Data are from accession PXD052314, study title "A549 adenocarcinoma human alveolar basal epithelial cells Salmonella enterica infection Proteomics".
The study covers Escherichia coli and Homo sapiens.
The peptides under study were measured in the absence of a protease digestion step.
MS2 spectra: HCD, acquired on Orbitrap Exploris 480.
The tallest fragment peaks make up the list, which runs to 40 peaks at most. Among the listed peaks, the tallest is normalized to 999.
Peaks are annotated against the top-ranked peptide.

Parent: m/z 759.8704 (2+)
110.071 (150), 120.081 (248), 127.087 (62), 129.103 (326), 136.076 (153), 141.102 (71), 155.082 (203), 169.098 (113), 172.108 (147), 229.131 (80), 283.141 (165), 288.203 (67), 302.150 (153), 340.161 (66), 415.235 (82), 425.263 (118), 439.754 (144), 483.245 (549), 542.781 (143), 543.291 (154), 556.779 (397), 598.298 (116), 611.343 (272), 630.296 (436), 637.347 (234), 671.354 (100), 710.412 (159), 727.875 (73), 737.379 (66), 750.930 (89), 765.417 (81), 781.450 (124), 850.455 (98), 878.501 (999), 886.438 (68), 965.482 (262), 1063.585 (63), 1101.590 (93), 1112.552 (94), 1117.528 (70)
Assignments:
- b8, 850.46
- b9, 965.48
- b9++, 483.25
- b10, 1112.55
- b10++, 556.78
- b11++, 630.30
- precursor-CH4SO++, 727.88
- imm. H, 110.07
- imm. F, 120.08
Peptide: [+42.0106]-AAARHSTLDFM[+15.9949]LGA (0.90)
Precursor mass error: -2.2 ppm; Bond coverage: 4 of 13; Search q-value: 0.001; Species: Homo sapiens; Measured neutral mass: 1517.726 Da